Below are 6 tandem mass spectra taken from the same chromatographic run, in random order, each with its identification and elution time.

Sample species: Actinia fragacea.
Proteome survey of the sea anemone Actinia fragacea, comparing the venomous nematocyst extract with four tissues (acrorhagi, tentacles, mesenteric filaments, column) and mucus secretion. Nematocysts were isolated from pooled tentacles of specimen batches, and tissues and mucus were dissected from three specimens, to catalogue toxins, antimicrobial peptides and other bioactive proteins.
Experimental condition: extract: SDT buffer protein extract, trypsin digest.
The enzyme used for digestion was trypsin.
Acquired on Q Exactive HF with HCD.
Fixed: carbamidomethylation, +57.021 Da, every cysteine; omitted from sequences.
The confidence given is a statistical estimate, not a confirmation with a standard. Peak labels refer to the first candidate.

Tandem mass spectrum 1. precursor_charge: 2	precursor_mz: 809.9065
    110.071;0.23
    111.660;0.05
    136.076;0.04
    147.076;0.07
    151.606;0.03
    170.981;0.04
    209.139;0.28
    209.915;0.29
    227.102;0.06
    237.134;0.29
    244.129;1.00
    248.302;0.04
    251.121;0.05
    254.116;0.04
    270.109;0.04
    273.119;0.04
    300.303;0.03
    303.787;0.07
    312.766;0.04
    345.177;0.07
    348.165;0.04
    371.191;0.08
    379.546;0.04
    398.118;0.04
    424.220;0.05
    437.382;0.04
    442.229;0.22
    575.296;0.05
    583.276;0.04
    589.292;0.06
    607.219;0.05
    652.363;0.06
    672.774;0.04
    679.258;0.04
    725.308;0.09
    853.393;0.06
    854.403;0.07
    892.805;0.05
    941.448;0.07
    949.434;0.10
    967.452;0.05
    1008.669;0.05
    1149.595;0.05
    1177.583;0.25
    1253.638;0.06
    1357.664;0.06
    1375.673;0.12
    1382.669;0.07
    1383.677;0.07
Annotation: 147.076: y1 +Q; 244.129: y2 +P; 345.177: y3 +T; 442.229: y4 +P; 652.363: y6 +PL; 1253.638: y11; 1382.669: y12 +E; 237.134: b2 +HV; 725.308: b6; 853.393: b7 +K; 967.452: b8 +N; 1177.583: b10 +PL; 589.292: b10++; 1375.673: b12 +PT; 227.102: y2-NH3; 424.220: y4-H2O; 348.165: b3-H2O; 949.434: b8-H2O; 1357.664: b12-H2O; 209.139: a2; 110.071: immonium H; 854.403: b7 13C; 1383.677: y12 13C
Candidates:
* HVETEEKNPLPTPQ (confidence 99%)
Retention time: 23.9 min

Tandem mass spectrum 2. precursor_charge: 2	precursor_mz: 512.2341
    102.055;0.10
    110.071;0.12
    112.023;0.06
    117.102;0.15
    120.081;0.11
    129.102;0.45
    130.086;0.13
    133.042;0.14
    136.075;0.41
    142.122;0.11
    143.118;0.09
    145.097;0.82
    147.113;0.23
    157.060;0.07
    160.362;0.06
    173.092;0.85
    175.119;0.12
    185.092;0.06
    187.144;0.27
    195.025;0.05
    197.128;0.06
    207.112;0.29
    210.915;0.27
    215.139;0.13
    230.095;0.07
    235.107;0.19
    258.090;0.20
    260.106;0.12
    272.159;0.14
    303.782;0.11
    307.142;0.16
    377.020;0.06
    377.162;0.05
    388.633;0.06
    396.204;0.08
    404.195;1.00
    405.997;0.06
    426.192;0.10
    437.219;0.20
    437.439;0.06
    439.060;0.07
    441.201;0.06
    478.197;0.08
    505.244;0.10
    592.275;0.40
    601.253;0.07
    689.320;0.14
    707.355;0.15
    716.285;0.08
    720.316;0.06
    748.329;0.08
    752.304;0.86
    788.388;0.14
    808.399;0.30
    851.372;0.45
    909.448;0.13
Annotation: 147.113: y1 +K; 307.142: y2 +C; 404.195: y3 +P; 505.244: y4 +T; 592.275: y5 +S; 752.304: y6 +C; 851.372: y7 +V; 426.192: y7++; 173.092: b2 +TA; 272.159: b3 +V; 129.102: y1-H2O; 130.086: y1-NH3; 145.097: a2; 230.095: int. PC-CO; 258.090: int. PC; 260.106: int. VC; 133.042: immonium C(cam)
Candidates:
* TAVCSTPCK (confidence 99%)
Retention time: 9.4 min

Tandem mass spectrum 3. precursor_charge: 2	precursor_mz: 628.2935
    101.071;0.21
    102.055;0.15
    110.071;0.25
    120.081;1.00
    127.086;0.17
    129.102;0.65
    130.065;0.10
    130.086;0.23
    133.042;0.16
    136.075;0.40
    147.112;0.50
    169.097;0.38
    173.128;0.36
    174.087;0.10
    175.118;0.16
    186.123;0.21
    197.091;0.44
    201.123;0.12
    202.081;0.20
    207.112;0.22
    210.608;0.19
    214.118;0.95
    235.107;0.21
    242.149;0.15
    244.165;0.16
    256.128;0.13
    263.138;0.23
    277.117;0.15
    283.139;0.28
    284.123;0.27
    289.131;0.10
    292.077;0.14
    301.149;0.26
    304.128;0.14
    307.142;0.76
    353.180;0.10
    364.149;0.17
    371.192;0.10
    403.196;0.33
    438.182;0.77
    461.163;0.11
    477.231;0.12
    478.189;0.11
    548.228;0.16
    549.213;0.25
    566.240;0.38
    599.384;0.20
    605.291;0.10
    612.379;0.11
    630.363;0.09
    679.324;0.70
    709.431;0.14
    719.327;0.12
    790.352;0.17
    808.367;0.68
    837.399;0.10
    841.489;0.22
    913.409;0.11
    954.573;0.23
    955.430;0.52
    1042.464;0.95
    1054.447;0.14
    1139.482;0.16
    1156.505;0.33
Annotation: 147.112: y1 +K; 307.142: y2 +C; 438.182: y3 +M; 566.240: y4 +Q; 679.324: y5 +L; 808.367: y6 +E; 955.430: y7 +F; 1042.464: y8 +S; 1156.505: y9 +N; 214.118: b2 +VN; 301.149: b3 +S; 129.102: y1-H2O; 130.086: y1-NH3; 289.131: y2-H2O; 548.228: y4-H2O; 549.213: y4-NH3; 790.352: y6-H2O; 1139.482: y9-NH3; 197.091: b2-NH3; 283.139: b3-H2O; 284.123: b3-NH3; 186.123: a2; 174.087: int. NS-CO; 202.081: int. NS; 207.112: int. SF-CO; 235.107: int. SF; 242.149: int. LQ; 277.117: int. FE; 292.077: int. MC; 353.180: int. ELQ-H2O; 364.149: int. SFE; 371.192: int. ELQ; 477.231: int. SFEL; 478.189: int. NSFE; 101.071: immonium Q; 102.055: immonium E; 120.081: immonium F; 133.042: immonium C(cam)
Candidates:
* VNSFELQMCK (confidence 99%)
Retention time: 39.2 min

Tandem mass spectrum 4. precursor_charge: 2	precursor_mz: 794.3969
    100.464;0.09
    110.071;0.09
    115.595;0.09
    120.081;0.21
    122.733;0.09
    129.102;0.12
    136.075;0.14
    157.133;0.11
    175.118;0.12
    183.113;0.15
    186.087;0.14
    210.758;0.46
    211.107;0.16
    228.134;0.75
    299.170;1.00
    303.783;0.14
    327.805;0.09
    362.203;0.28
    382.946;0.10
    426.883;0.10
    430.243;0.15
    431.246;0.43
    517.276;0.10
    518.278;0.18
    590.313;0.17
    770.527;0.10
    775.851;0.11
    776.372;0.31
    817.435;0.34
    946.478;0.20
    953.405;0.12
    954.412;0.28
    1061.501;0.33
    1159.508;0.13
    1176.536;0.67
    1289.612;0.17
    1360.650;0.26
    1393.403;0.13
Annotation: 362.203: y3 +NTK; 590.313: y5 +EV; 817.435: y7 +VQ; 946.478: y8 +E; 1061.501: y9 +N(+0.98); 1176.536: y10 +D; 1289.612: y11 +L; 1360.650: y12 +A; 228.134: b2 +IN; 299.170: b3 +A; 129.102: y1-H2O; 1159.508: y10-NH3; 211.107: b2-NH3; 186.087: int. NA
Candidates:
* INALDN(+0.98)EVQEVNTK (confidence 98%)
Retention time: 34.5 min

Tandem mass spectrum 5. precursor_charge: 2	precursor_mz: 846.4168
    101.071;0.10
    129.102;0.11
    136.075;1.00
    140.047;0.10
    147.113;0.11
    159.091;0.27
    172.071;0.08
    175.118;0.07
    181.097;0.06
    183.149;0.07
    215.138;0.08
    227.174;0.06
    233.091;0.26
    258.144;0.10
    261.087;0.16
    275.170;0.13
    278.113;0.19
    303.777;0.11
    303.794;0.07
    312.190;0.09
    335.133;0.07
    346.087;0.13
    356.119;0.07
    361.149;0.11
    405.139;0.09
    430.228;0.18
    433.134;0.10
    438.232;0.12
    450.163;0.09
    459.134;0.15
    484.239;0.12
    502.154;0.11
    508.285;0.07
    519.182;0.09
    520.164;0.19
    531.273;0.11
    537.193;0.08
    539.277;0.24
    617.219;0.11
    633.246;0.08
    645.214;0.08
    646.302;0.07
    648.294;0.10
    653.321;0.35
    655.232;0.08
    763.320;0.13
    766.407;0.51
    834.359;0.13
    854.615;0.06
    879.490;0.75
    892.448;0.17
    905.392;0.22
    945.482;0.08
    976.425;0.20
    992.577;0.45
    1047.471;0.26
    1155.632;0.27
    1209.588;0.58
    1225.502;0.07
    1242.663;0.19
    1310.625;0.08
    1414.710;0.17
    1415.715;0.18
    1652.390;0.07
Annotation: 147.113: y1 +K; 275.170: y2 +Q; 438.232: y3 +Y; 539.277: y4 +T; 653.321: y5 +N; 766.407: y6 +L; 879.490: y7 +I; 992.577: y8 +I; 1155.632: y9 +Y; 1242.663: y10 +S; 1414.710: y12 +GD; 278.113: b2 +YN; 335.133: b3 +G; 450.163: b4 +D; 537.193: b5 +S; 129.102: y1-H2O; 258.144: y2-NH3; 261.087: b2-NH3; 433.134: b4-NH3; 519.182: b5-H2O; 520.164: b5-NH3; 172.071: int. NG; 227.174: int. II; 101.071: immonium Q; 136.075: immonium Y; 1415.715: y12 13C
Candidates:
* YNGDSYIILNTYQK (confidence 99%)
Retention time: 50.2 min

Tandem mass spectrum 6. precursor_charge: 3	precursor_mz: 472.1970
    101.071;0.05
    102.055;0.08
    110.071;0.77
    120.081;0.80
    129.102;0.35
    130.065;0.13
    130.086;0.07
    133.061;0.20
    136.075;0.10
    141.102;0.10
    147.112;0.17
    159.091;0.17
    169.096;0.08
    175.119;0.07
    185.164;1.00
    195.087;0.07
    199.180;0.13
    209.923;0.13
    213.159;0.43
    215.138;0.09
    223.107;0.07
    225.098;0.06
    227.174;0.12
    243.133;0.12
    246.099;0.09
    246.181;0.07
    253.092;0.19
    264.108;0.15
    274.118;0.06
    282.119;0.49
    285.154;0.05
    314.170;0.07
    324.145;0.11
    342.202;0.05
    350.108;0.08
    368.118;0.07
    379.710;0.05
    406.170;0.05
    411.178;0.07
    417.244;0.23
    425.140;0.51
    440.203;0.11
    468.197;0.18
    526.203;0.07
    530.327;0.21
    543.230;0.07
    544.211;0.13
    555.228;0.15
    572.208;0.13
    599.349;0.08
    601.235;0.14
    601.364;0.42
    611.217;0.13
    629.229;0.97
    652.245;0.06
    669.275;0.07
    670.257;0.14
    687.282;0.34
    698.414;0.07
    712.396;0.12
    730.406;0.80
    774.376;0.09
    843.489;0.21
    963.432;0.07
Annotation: 133.061: y1 +N; 406.170: y3 +WS; 543.230: y4 +H; 687.282: y6 +GS; 253.092: b2 +HD; 368.118: b3 +D; 425.140: b4 +G; 572.208: b5 +F; 629.229: b6 +G; 526.203: y4-NH3; 669.275: y6-H2O; 670.257: y6-NH3; 350.108: b3-H2O; 611.217: b6-H2O; 225.098: a2; 544.211: a5; 601.235: a6; 264.108: int. GSH-H2O; 282.119: int. GSH; 411.178: int. SHW; 468.197: int. GSHW; 110.071: immonium H; 120.081: immonium F; 159.091: immonium W
Candidates:
* HDDGFGVGSHWSN (confidence 99%)
Retention time: 32.6 min